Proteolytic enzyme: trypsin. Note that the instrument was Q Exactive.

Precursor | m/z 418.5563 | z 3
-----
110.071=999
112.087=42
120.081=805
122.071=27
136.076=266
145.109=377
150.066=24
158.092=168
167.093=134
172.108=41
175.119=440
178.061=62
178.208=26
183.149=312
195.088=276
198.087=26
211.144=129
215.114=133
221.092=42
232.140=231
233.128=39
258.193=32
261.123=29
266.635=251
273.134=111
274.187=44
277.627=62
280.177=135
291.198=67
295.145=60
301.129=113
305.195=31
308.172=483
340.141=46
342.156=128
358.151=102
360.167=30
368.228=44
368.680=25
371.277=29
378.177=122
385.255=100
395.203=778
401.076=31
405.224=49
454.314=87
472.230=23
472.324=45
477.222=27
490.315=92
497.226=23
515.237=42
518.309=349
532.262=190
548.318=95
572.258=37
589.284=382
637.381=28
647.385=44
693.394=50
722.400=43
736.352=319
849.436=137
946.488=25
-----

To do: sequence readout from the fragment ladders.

From precursor m/z 418.5563 and charge 3+, the neutral mass comes to 1252.647 Da.

Starting from water plus a proton (19.018), the y series reads from the C-terminus:
y1 175.119: +156.101 = R
y2 232.140: +57.021 = G
y3 395.203: +163.063 = Y
y4 532.262: +137.059 = H
y5 589.284: +57.022 = G
y6 736.352: +147.068 = F
y7 849.436: +113.084 = L/I
y8 946.488: +97.052 = P
Gap between the last y ion and the whole peptide (MH+): 307.17 = Y with the terminal +144.10

The b series goes from the N-terminus, and its starting value is a proton (1.007):
b1 308.172: +307.165 = Y with the terminal +144.10
b2 405.224: +97.052 = P
b3 518.309: +113.085 = L/I
b5 722.400: +204.091 = perhaps F + G (order unknown)

(itraq4)-YPLFGHYGR, calculated mass 1252.647 Da, is the peptide that was matched. The masses do not tell L from I, so that choice is not read from the ladders.

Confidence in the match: confident
Matched peaks:
y1 175.119
y2 232.140
y3 395.203
y4 532.262
y4++ 266.635
y5 589.284
y5++ 295.145
y6 736.352
y6++ 368.680
y7 849.436
y8 946.488
b1 308.172
b2 405.224
b3 518.309
b5 722.400
y1-NH3 158.092
y2-NH3 215.114
y3-NH3 378.177
y4-NH3 515.237
y5-NH3 572.258
y6-NH3++ 360.167
a1 280.177
a3 490.315
internal GH-CO 167.093
internal PL-CO 183.149
internal GH 195.088
internal PL 211.144
internal YG 221.092
internal HY-CO 273.134
internal HY 301.129
internal FGH 342.156
internal GHY 358.151
imm H 110.071
imm R-NH3 112.087
imm F 120.081
imm Y 136.076
tag ion 145.109